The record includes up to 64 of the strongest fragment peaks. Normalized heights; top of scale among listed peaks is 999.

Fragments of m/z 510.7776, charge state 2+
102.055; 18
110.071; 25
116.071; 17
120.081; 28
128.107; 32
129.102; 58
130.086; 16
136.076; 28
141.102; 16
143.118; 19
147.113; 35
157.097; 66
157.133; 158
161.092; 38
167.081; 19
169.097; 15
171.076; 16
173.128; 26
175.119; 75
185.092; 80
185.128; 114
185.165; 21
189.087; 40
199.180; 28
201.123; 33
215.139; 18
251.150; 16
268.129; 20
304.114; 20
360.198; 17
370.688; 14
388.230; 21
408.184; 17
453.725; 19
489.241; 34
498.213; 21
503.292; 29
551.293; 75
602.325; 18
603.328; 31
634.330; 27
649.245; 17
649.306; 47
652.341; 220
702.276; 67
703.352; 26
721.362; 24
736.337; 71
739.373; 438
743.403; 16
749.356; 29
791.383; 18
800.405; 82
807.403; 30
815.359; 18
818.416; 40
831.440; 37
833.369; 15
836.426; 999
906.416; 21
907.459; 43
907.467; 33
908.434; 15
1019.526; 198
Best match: IAPSTYNVR
ID confidence: confident, 99%
Not ruled out: none found
Calculated monoisotopic mass: 1019.5400 Da
Mass error: +0.6 ppm
Intensity explained: 65%
Bond coverage: 7 of 8
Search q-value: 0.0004
Precursor neutral mass: 1019.541 Da
Labelled peaks: Y immonium (136.076), int. AP-CO (141.102), int. PS-CO (157.097), a2 (157.133), int. ST-CO (161.092), int. PS-H2O (167.081), int. AP (169.097), int. ST-H2O (171.076), y1 (175.119), int. PS (185.092), b2 (185.128), int. ST (189.087), y3 (388.230), y4 (551.293), y5-H2O (634.330), y5 (652.341), y6-H2O (721.362), y6 (739.373), y7-H2O (818.416), y7 (836.426), y8 (907.467)

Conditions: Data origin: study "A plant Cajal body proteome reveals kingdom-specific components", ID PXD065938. Taxonomy: Nicotiana benthamiana. Enzymatic digestion was performed using trypsin. Note that fragments of known charge are reported as if singly charged.